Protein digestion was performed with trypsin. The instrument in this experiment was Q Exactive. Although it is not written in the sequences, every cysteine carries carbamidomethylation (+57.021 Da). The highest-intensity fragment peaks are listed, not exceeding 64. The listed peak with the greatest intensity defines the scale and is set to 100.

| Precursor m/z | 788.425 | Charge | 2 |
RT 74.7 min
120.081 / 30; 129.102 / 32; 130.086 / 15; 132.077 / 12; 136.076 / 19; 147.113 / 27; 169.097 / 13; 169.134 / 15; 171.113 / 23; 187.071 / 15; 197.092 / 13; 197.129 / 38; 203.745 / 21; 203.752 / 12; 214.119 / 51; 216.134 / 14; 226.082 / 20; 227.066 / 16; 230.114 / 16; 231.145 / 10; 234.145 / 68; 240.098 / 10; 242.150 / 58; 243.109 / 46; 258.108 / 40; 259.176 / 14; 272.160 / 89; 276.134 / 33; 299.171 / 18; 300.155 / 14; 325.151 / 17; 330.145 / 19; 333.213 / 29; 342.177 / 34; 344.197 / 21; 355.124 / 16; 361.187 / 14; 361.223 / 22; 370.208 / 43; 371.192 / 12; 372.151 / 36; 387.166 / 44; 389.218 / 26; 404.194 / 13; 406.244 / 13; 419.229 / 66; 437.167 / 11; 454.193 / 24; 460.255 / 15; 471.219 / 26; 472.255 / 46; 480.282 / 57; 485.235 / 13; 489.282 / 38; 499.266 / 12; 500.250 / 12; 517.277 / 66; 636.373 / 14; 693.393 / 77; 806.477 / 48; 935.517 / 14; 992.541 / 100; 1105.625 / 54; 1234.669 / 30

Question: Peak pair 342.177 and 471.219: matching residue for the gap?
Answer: The two peaks differ by 129.042; this matches glutamate (E), residue mass 129.043.

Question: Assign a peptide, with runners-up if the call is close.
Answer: VNQELGEIGGVFVSK
P(correct): 0.99

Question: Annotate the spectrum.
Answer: 120.081 [F immonium] | 129.102 [y1-18] | 130.086 [y1-17] | 147.113 [y1] | 197.092 [b2-17] | 214.119 [b2] | 216.134 [y2-18] | 234.145 [y2] | 300.155 [internal-ELG] | 325.151 [b3-17] | 333.213 [y3] | 342.177 [b3] | 361.187 [internal-GGVF] | 371.192 [internal-QEL] | 372.151 [internal-NQE] | 454.193 [b4-17] | 471.219 [b4] | 480.282 [y4] | 485.235 [internal-NQEL] | 636.373 [y6] | 693.393 [y7] | 806.477 [y8] | 935.517 [y9] | 992.541 [y10] | 1105.625 [y11] | 1234.669 [y12]

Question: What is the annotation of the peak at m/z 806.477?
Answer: The identity of the m/z 806.477 peak is y8: the last 8 residues (IGGVFVSK), charge 1+.

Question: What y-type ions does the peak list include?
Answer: y1, y2, y3, y4, y6, y7, y8, y9, y10, y11 and y12.

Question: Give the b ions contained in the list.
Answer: b2, b3 and b4.